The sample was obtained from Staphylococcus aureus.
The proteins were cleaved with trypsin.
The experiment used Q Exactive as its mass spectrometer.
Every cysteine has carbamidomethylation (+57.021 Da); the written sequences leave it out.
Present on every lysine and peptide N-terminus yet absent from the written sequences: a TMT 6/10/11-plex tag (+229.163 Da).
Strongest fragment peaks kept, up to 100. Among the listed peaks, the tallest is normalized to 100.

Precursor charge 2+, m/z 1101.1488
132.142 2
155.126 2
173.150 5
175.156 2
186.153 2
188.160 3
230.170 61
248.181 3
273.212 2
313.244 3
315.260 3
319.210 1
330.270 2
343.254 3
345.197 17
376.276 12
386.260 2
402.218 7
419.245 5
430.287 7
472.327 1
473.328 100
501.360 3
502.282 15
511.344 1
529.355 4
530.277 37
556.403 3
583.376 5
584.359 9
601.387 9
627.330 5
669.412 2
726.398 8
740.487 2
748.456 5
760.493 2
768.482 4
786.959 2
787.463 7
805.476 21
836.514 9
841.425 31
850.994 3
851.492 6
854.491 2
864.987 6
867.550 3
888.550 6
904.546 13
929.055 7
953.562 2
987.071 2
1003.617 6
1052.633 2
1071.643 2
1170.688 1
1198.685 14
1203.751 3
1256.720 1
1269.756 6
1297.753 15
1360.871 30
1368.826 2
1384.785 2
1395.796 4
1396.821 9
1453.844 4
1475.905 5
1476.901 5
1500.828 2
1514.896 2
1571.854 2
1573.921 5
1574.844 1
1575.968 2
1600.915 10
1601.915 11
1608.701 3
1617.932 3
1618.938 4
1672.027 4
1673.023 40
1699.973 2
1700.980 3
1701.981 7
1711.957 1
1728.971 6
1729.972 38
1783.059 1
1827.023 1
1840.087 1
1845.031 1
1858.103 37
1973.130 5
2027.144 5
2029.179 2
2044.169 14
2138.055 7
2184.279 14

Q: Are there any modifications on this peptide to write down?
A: Nope.

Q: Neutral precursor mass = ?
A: Subtract 1.00728 from the m/z and multiply the result by 2: 2200.283 Da.

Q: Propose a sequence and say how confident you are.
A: DGQPVDKVVGFQPK, probability 0.99

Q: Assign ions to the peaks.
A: 230.170 = intact tag; 345.197 = b1+; 376.276 = y1+; 402.218 = b2+; 473.328 = y2+; 502.282 = a3+; 530.277 = b3+; 556.403 = int(KVV); 583.376 = y3-H2O+; 584.359 = y3-NH3+; 601.387 = y3+; 627.330 = b4+; 669.412 = int(PVDK); 726.398 = b5+; 748.456 = y4+; 768.482 = int(PVDKV); 805.476 = y5+; 836.514 = y11++; 841.425 = b6+; 864.987 = b12++; 867.550 = int(PVDKVV); 904.546 = y6+; 929.055 = y13++; 1003.617 = y7+; 1170.688 = a7+; 1198.685 = b7+; 1269.756 = a8+; 1297.753 = b8+; 1360.871 = y8+; 1368.826 = a9+; 1396.821 = b9+; 1453.844 = b10+; 1475.905 = y9+; 1476.901 = y9+ isotope; 1600.915 = b11+; 1601.915 = b11+ isotope; 1672.027 = y11+; 1700.980 = a12+; 1701.981 = a12+ isotope; 1711.957 = b12-NH3+; 1728.971 = b12+; 1783.059 = y12-NH3+; 1840.087 = y13-NH3+